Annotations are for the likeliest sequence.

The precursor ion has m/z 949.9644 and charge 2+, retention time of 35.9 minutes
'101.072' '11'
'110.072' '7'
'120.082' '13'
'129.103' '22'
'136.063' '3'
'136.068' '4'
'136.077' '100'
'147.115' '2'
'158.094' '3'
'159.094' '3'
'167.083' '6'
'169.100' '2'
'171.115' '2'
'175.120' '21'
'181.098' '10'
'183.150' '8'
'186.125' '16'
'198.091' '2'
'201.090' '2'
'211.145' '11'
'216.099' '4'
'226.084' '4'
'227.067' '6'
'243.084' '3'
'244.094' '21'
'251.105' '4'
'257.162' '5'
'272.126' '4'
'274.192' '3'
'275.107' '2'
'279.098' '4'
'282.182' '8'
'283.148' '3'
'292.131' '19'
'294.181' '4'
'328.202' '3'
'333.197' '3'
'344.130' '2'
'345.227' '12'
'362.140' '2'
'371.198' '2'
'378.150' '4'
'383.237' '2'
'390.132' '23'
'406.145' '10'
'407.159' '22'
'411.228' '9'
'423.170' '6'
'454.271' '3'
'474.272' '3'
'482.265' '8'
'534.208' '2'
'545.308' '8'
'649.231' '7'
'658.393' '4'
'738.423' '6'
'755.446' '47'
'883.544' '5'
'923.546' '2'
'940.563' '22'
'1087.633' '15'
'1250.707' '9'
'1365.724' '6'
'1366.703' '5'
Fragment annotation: 175.120 = y1+ | 274.192 = y2+ | 345.227 = y3+ | 474.272 = y4+ | 545.308 = y5+ | 658.393 = y6+ | 755.446 = y7+ | 883.544 = y8+ | 940.563 = y9+ | 1087.633 = y10+ | 1250.707 = y11+ | 1365.724 = y12+ | 243.084 = b2+ | 406.145 = b3+ | 534.208 = b4+ | 649.231 = b5+ | 158.094 = y1-NH3+ | 257.162 = y2-NH3+ | 328.202 = y3-NH3+ | 738.423 = y7-NH3+ | 923.546 = y9-NH3+ | 378.150 = a3+ | 171.115 = int AV | 183.150 = int PL-CO | 186.125 = int GK | 201.090 = int AE | 211.145 = int PL | 216.099 = int QD-CO | 244.094 = int QD | 251.105 = int DY-CO | 272.126 = int AEA | 279.098 = int DY | 282.182 = int PLA | 292.131 = int YQ | 333.197 = int FGK | 371.198 = int AEAV | 407.159 = int YQD | 411.228 = int PLAE | 423.170 = int MYQ | 482.265 = int PLAEA | 101.072 = Imm-Q | 120.082 = Imm-F | 136.077 = Imm-Y
Proposed peptides:
1. [Gln->pyro-Glu]-QMYQDYFGKPLAEAVR, 99%
Mods: cyclisation to pyroglutamate on the N-terminus | Chemical formula: C87H127N21O25S | Precursor error: +5.8 ppm | Share of listed intensity explained: 80% | Neutral mass: 1897.914 Da | Order not fixed by the main ion series: Q1-M2

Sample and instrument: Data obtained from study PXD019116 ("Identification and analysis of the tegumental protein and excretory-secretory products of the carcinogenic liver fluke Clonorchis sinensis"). Species in the dataset: Rattus norvegicus and Clonorchis sinensis. Sample details: time: adult stage. Digestion enzyme: trypsin. Acquired on LTQ Orbitrap Elite.